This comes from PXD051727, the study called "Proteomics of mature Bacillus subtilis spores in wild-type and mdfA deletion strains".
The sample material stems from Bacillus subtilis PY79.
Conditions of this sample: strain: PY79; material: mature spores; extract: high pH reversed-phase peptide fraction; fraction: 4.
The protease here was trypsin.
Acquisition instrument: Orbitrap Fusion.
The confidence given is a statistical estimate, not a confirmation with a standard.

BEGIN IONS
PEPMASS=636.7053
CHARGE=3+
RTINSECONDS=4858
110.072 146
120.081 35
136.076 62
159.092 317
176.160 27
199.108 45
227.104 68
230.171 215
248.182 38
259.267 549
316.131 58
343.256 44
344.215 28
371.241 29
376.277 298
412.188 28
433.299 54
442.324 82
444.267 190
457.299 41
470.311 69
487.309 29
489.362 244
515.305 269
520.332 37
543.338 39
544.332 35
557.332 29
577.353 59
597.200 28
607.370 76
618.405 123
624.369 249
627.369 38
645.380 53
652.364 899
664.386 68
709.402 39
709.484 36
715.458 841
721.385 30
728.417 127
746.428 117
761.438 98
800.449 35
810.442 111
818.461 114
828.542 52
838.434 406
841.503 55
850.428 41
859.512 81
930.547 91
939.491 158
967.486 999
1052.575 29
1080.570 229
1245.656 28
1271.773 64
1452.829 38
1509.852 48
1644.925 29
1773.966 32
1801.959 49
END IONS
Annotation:
110.07,imm(H)
159.09,imm(W)
199.11,PE-CO internal
227.10,PE internal
230.17,intact tag
316.13,WE internal
376.28,y1
444.27,b2
487.31,a3
489.36,y2
515.31,b3
618.41,y3
624.37,a4
652.36,b4
715.46,y4
828.54,y5
939.49,a6
967.49,b6
1052.58,a7
1080.57,b7
Sequences that fit:
1) (tmt)-VDAHWELIPEIK(tmt)	almost certain, 99%
Bonds covered: 9 of 11
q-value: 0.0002
Source protein: Probable tRNA-dihydrouridine synthase 2 (dus2, O31546)
Position in protein: 182-193
Residues the ladder does not order: V1-D2, W5-E6
Probably co-isolated: (tmt)-NISTTIAEGEVVAVIGPSGSGK(tmt) (4+), giving y2 433.30, b2 457.30, y3 520.33, b3 544.33, y4 577.35, b4 645.38, y5 664.39, b5 746.43, y6 761.44, y7 818.46, b6 859.51, b7 930.55, b10 1245.66